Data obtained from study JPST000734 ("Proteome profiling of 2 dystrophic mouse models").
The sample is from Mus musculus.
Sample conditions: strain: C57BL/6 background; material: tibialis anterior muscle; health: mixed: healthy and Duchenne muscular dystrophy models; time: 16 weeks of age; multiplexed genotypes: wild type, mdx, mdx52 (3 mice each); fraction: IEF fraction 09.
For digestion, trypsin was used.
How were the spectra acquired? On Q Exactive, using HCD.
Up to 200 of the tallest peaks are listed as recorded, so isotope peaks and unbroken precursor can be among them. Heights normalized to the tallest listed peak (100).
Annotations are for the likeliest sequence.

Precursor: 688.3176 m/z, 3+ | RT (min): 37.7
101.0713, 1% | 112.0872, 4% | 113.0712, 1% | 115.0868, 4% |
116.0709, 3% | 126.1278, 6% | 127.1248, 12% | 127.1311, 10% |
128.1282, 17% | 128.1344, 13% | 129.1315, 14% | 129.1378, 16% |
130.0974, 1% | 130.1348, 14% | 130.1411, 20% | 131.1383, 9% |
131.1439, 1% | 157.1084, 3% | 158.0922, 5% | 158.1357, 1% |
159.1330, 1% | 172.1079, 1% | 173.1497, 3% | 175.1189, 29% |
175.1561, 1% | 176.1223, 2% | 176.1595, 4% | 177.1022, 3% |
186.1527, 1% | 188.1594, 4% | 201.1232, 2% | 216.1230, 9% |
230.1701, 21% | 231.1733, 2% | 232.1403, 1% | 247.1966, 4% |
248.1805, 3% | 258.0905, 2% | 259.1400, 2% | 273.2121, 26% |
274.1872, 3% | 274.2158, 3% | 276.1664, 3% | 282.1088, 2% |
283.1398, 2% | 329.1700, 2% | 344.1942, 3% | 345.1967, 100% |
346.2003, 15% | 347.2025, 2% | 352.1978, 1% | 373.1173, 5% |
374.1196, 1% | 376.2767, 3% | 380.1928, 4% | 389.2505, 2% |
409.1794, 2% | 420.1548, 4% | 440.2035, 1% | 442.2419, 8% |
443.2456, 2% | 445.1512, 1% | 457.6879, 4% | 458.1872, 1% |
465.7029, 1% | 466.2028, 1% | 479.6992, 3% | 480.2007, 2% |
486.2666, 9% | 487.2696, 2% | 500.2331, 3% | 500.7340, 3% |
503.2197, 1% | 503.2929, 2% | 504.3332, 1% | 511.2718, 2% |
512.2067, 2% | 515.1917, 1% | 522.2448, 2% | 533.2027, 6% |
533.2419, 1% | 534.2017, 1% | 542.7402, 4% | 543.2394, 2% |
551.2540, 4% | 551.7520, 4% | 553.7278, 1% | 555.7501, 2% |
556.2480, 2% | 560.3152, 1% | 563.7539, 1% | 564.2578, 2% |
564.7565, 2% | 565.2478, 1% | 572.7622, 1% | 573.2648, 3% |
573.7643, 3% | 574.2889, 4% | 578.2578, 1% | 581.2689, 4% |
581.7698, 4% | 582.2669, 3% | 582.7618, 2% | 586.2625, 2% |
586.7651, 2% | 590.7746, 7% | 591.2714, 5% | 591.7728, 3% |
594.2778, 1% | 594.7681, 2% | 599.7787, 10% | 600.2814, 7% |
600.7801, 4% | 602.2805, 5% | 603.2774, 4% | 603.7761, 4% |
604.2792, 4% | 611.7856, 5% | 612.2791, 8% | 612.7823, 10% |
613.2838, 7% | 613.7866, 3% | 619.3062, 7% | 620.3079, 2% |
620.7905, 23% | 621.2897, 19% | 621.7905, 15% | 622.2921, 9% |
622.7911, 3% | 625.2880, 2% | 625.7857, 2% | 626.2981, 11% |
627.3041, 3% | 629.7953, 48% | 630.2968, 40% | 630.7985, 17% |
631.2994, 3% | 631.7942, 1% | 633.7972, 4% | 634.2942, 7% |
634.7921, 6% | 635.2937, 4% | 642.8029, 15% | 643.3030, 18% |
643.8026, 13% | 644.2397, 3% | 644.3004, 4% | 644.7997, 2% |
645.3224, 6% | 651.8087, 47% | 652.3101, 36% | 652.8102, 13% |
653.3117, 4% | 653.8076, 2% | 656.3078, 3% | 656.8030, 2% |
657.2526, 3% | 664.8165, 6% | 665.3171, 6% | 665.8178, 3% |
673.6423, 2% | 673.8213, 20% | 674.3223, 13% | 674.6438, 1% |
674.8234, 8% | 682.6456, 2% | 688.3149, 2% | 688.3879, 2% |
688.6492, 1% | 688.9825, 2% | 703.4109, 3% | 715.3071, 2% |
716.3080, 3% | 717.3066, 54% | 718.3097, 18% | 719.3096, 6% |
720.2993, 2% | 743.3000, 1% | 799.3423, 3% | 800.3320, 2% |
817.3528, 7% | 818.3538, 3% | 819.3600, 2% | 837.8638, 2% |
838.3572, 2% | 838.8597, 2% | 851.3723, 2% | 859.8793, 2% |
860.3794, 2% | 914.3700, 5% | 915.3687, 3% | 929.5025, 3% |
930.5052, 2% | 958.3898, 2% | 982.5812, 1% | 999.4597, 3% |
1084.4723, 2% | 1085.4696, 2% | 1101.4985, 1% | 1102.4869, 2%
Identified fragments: 175.1189: y1 +R | 276.1664: y2 +T | 389.2505: y3 +I | 503.2929: y4 +N | 703.4109: y6 +VT | 673.8213: y12++ | 859.8793: y15++ +PC[+57.0215]D | 345.1967: b1 +[+229.1629]-D | 602.2805: b3 +PC[+57.0215] | 717.3066: b4 +D | 157.1084: y1-H2O | 158.0922: y1-NH3 | 259.1400: y2-NH3 | 486.2666: y4-NH3 | 664.8165: y12-H2O++ | 574.2889: a3 | 682.6456: precursor-NH3+++ | 688.3149: precursor+++ | 283.1398: int. PGQ | 373.1173: int. PC[+57.0215]D | 380.1928: int. PPGQ | 101.0713: imm(Q) | 112.0872: imm(R-NH3) | 230.1701: intact tag | 126.1278: tag reporter | 127.1248: tag reporter | 127.1311: tag reporter | 128.1282: tag reporter | 128.1344: tag reporter | 129.1315: tag reporter | 129.1378: tag reporter | 130.1348: tag reporter | 130.1411: tag reporter | 131.1383: tag reporter | 131.1439: tag reporter | 176.1223: y1 isotope | 231.1733: intact tag isotope | 346.2003: b1 isotope | 347.2025: b1 2nd isotope | 374.1196: int. PC[+57.0215]D isotope | 487.2696: y4-NH3 isotope | 665.3171: y12-H2O++ isotope | 665.8178: y12-H2O++ 2nd isotope | 674.3223: y12++ isotope | 674.8234: y12++ 2nd isotope | 688.6492: precursor+++ isotope | 688.9825: precursor+++ 2nd isotope | 718.3097: b4 isotope | 719.3096: b4 2nd isotope | 860.3794: y15++ isotope
Candidates, best first: {"[+229.1629]-DPC[+57.0215]DPPGQPEVTNITR, carrying a calcium ion in place of two protons (+37.947 Da) at an undetermined site": "high, 90%"}
From protein: Titin (Ttn, A2ASS6)
Position in protein: 27472-27487
Organism: Mus musculus
Observed mass: 2061.931 Da